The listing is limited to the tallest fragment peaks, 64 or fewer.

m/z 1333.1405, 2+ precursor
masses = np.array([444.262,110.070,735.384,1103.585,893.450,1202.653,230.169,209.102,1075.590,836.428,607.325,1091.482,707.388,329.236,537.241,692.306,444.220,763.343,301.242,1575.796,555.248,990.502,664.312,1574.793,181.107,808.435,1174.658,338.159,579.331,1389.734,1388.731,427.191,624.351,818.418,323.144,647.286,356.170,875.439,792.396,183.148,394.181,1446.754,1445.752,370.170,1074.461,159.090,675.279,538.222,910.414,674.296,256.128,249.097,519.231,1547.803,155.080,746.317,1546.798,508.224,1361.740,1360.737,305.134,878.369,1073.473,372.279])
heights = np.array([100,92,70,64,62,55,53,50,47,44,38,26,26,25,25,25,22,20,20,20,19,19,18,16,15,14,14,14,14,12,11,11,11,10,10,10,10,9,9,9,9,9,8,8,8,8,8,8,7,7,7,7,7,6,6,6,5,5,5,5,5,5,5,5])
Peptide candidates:
  [TMT6plex]-VDYQTGPIVWGEPGTNGQHAFY, probability 0.99
PTMs: a TMT 6/10/11-plex tag on the N-terminus | Formula: C120[13C]4H174N29[15N]O36 | Precursor error: -5.5 ppm | Intensity explained: 85% | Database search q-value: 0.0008 | Neutral mass: 2664.266 Da | Termini: one end was not made by the enzyme | Residues the ladder does not order: P13-Q18, H19-Y22
Matched peaks: 110.070 = Imm-H, 155.080 = internal-GP, 159.090 = Imm-W, 181.107 = internal-HA-CO, 209.102 = internal-HA, 230.169 = tag ion, 256.128 = internal-TGP, 301.242 = a1, 323.144 = internal-GQH, 329.236 = b1, 356.170 = internal-HAF, 370.170 = internal-PGTN, 394.181 = internal-GQHA, 427.191 = internal-PGTNG, 444.262 = b2, 519.231 = y4-H2O, 537.241 = y4, 555.248 = internal-PGTNGQ, 579.331 = a3, 607.325 = b3, 707.388 = a4, 735.384 = b4, 808.435 = a5, 818.418 = b5-H2O, 836.428 = b5, 875.439 = b6-H2O, 893.450 = b6, 990.502 = b7, 1073.473 = y10-H2O, 1074.461 = y10-NH3, 1075.590 = a8, 1091.482 = y10, 1103.585 = b8, 1174.658 = a9, 1202.653 = b9, 1360.737 = a10, 1361.740 = a10 M+1, 1388.731 = b10, 1389.734 = b10 M+1, 1445.752 = b11, 1446.754 = b11 M+1, 1546.798 = a12, 1547.803 = a12 M+1, 1574.793 = b12, 1575.796 = b12 M+1

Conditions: Proteins were subjected to digestion with trypsin. MS/MS fragmentation: HCD.